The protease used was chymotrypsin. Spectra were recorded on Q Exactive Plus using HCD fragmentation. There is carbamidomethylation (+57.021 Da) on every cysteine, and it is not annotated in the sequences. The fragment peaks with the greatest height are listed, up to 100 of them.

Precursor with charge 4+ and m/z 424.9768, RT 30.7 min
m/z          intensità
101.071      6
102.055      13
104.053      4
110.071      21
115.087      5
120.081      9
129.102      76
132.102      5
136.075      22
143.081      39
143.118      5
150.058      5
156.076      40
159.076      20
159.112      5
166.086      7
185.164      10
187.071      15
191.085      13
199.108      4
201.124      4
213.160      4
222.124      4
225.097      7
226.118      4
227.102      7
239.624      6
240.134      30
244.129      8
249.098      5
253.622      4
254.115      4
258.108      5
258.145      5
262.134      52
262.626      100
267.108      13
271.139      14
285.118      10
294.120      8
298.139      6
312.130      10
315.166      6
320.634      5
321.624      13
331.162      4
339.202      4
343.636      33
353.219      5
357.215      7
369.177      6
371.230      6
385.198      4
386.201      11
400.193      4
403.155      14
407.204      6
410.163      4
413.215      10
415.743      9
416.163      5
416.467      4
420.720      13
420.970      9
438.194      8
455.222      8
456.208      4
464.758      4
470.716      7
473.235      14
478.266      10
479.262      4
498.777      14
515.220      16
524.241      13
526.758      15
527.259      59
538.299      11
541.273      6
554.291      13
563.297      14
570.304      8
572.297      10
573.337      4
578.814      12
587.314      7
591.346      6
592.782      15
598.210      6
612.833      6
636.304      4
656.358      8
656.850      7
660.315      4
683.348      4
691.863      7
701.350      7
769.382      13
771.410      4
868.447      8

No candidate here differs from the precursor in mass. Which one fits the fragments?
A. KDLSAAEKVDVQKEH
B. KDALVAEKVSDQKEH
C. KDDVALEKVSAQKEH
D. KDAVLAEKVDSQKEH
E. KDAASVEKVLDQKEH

Option E: KDAASVEKVLDQKEH. Matches (b and y ions) = 10 for A, 10 for B, 9 for C, 10 for D and 21 for E.

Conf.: 0.99
Explained peaks: 262.63: y4-NH3++; 262.13: y4-H2O++; 156.08: y1; 143.08: internal-AA; 240.13: internal-EK-H2O; 110.07: imm. H; 159.08: internal-AS; 187.07: internal-DA; 563.30: y9++; 271.14: y4++; 473.24: b5; 498.78: y8++; 102.06: imm. E; 267.11: y2-H2O; 524.24: y4-NH3; 769.38: y6; 420.72: precursor-NH3++++; 554.29: b6-H2O; 578.81: b11++; 386.20: b4; 413.22: y3; 185.16: internal-VL-CO; 285.12: y2; 572.30: b6; 420.97: precursor-NH3++++ iso1; 868.45: y7; 455.22: b5-H2O; 244.13: b2; 570.30: b11-NH3++; 357.22: internal-VEK; 691.86: y12++; 701.35: b7; 227.10: b2-NH3; 315.17: b3; 101.07: imm. Q; 369.18: b4-NH3; 612.83: y10++; 298.14: b3-NH3; 541.27: y4; 258.15: internal-EK; 115.09: internal-AA-CO; 258.11: internal-DAA; 385.20: y6++; 456.21: b5-NH3; 226.12: b2-H2O; 213.16: internal-VL; 771.41: b14++; 464.76: b9++; 339.20: internal-VEK-H2O